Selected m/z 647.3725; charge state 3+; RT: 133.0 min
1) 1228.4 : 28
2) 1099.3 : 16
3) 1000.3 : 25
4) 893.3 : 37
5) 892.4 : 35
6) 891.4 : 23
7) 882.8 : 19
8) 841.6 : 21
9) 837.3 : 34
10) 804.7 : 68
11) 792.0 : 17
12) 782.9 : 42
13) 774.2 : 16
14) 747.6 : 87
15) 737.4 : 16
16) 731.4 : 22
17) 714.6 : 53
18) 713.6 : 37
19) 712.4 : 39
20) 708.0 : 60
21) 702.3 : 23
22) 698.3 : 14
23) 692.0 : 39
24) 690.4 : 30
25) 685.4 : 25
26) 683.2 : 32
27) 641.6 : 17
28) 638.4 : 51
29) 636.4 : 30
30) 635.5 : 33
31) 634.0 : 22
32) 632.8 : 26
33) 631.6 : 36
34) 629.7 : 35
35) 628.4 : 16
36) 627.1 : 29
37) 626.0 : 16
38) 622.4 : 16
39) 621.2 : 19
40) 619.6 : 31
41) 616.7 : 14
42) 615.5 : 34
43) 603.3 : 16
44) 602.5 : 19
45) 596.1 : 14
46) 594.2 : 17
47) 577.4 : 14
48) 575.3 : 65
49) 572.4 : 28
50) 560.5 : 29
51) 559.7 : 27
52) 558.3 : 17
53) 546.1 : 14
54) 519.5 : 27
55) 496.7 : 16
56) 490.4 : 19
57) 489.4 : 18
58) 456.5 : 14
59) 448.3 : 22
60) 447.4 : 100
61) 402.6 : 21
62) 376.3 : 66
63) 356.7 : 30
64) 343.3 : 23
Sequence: [+229.1629]-AYILFYVEHQAK[+229.1629]
ID confidence: 99%
PTMs: a TMT 6/10/11-plex tag on the N-terminus and a TMT 6/10/11-plex tag on K12
Monoisotopic mass: 1939.0973 Da
Share of listed intensity explained: 33%
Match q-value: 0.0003
Species: Homo sapiens
Measured neutral mass: 1939.096 Da
Order not shown by the fragments: A1-I3, Y6-V7
Assignments: [(376.3, "y1"), (447.4, "y2"), (575.3, "y3"), (712.4, "y4"), (356.7, "y4²⁺"), (841.6, "y5"), (626.0, "y8²⁺"), (577.4, "b3"), (690.4, "b4"), (837.3, "b5"), (683.2, "b9²⁺"), (747.6, "b10²⁺"), (782.9, "b11²⁺"), (558.3, "y3-NH3"), (641.6, "parent-H2O³⁺"), (448.3, "y2 isotope")]

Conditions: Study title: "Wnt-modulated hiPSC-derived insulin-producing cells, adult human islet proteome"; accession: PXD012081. Derived from Homo sapiens. Protease for the digest: trypsin. Tandem mass spectra were obtained on Orbitrap Fusion by means of CID fragmentation. Fragment tolerance: 0.5 m/z.